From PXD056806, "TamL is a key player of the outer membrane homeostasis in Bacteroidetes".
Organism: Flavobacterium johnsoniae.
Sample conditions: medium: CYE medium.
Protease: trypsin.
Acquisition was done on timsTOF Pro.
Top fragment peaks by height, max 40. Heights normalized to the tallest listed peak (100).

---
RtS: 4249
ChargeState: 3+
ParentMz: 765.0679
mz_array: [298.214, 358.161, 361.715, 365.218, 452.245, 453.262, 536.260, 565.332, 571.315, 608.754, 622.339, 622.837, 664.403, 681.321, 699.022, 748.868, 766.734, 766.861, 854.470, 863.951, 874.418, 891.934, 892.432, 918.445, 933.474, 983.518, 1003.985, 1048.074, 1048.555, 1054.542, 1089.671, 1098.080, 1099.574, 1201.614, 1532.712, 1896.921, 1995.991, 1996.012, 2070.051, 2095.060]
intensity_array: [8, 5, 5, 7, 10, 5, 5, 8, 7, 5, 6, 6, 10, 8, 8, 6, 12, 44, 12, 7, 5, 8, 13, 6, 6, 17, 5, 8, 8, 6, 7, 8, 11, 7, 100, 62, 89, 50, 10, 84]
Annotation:
| m/z | ion |
|---|---|
| 365.22 | y3 +FAK |
| 452.25 | y4 +S |
| 565.33 | y5 +L |
| 664.40 | y6 +V |
| 891.93 | y16^2+ |
| 1896.92 | y17 +N |
| 1995.99 | y18 +V |
| 2095.06 | y19 +V |
| 699.02 | y19^3+ |
| 298.21 | b3 +VVV |
| 358.16 | int. EEV |
| 892.43 | y16^2+ isotope |
Likeliest peptide: VVVVNDNSTDKTEEVVLSFAK, good
Modified residues: none
Calculated monoisotopic mass: 2292.1849 Da
Precursor mass error: -1.3 ppm
Intensity explained: 45%
Bond coverage: 8 of 20
Protein's organism: Flavobacterium johnsoniae